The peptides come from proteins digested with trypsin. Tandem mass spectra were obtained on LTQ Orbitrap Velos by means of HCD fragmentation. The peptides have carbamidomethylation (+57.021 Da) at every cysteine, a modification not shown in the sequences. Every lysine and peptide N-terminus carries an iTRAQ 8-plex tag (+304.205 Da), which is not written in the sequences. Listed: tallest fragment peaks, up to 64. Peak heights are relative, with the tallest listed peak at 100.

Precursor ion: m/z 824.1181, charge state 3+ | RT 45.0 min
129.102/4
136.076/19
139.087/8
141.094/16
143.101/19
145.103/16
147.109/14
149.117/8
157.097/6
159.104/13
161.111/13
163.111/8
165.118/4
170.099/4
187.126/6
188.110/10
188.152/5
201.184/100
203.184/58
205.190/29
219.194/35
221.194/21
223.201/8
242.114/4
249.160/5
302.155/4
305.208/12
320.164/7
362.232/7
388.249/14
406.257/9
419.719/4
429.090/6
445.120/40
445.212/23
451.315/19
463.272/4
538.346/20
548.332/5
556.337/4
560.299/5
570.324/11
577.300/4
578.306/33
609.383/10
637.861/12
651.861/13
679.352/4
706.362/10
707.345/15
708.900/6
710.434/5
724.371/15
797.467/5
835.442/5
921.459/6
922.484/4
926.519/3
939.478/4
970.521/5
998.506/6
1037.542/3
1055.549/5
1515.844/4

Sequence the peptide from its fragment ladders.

Precursor at m/z 824.1181 and 3+, hence neutral mass 2469.332 Da.

Series: y; read from: C-terminus; start: water plus a proton (19.018):
y1 451.315: +432.297 = K(+304.21)
y2 538.346: +87.031 = S
y3 609.383: +71.037 = A
y4 710.434: +101.051 = T
y5 797.467: +87.033 = S
y6 926.519: +129.052 = E
y7 1055.549: +129.030 = E
Gap between the last y ion and the whole peptide (MH+): 1414.79 = a stretch of undetermined residues

b ladder from the N-terminus, baseline proton = 1.007:
b1 406.257: +405.250 = T with the terminal +304.21
b2 463.272: +57.015 = G
b3 578.306: +115.034 = D
b4 707.345: +129.039 = E

Between the cleavages of b 707.345 and y 1055.549, by the precursor mass: 708.45 = a stretch of undetermined residues

The steps fix TGDE[708.45]EESTASK, where a mass stands for residues that they leave open.

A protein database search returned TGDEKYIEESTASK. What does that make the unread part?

708.45 = K[+304.2054]YI (calculated 708.448)
The whole peptide comes to 2469.337 Da, against 2469.332 measured.

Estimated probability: 0.99
Matched peaks: b3 at 578.306 | y2 at 538.346 | y1 at 451.315 | imm(Y) at 136.076 | b4 at 707.345 | b6++ at 651.861 | intact tag at 305.208 | b5++ at 570.324 | y3 at 609.383 | b1 at 406.257 | y4 at 710.434 | y7 at 1055.549 | y5 at 797.467 | b3-H2O at 560.299 | a4 at 679.352 | b2 at 463.272 | b11-H2O++ at 922.484 | y6 at 926.519 | y7-H2O at 1037.542